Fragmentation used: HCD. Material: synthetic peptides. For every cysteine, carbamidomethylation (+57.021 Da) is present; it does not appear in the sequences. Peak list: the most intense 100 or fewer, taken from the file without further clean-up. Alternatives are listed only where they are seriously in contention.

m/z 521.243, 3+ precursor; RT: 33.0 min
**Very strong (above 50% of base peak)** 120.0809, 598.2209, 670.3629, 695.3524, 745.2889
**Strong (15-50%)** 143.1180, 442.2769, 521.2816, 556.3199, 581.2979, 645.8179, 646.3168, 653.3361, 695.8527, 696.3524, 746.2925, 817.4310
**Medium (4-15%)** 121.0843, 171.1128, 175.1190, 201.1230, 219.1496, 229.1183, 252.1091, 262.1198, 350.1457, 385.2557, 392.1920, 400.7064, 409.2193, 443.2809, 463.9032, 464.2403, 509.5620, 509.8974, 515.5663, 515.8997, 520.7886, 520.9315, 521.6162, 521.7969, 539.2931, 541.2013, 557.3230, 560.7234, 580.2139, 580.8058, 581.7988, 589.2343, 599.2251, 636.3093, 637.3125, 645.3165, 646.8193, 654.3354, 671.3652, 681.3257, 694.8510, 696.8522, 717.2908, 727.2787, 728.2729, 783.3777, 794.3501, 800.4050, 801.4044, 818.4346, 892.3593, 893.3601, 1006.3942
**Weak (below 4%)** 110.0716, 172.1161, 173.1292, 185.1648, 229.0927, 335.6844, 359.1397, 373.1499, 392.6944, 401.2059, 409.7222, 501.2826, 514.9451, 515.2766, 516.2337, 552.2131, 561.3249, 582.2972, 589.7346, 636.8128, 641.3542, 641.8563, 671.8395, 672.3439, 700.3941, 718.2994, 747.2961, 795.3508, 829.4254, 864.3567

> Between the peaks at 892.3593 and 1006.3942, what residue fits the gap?
A difference of 114.0349 is observed; it matches asparagine (N), residue mass 114.0429.

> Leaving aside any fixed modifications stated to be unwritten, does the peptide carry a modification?
Modifications to report: none.

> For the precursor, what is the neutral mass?
First m/z − 1.00728, then × 3: 1560.707 Da.

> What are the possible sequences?
HNSSDGFFNNGPLR
Assignment confidence: very high

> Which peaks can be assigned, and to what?
175.1190 → y(1)
385.2557 → y(3)
442.2769 → y(4)
556.3199 → y(5)
670.3629 → y(6)
335.6844 → y(6)^2
817.4310 → y(7)
409.2193 → y(7)^2
252.1091 → b(2)
541.2013 → b(5)
598.2209 → b(6)
745.2889 → b(7)
373.1499 → b(7)^2
892.3593 → b(8)
1006.3942 → b(9)
560.7234 → b(10)^2
589.2343 → b(11)^2
539.2931 → y(5)-NH3
653.3361 → y(6)-NH3
800.4050 → y(7)-NH3
400.7064 → y(7)-NH3^2
580.2139 → b(6)-H2O
727.2787 → b(7)-H2O
552.2131 → b(10)-NH3^2
717.2908 → a(7)
515.5663 → prec-NH3^3
229.0927 → int. NN
262.1198 → int. FN
110.0716 → imm H
120.0809 → imm F
121.0843 → imm F isotope
401.2059 → y(7)-NH3^2 isotope
409.7222 → y(7)^2 isotope
443.2809 → y(4) isotope
515.8997 → prec-NH3^3 isotope
516.2337 → prec-NH3^3 2nd isotope
557.3230 → y(5) isotope
589.7346 → b(11)^2 isotope
599.2251 → b(6) isotope
654.3354 → y(6)-NH3 isotope
671.3652 → y(6) isotope
718.2994 → a(7) isotope
746.2925 → b(7) isotope
747.2961 → b(7) 2nd isotope
801.4044 → y(7)-NH3 isotope
818.4346 → y(7) isotope
893.3601 → b(8) isotope

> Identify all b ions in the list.
b2, b5, b6, b7, b8, b9, b10 and b11.

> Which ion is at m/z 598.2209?
The ion observed at m/z 598.2209 is b(6). It represents the first 6 residues (HNSSDG), charge 1+.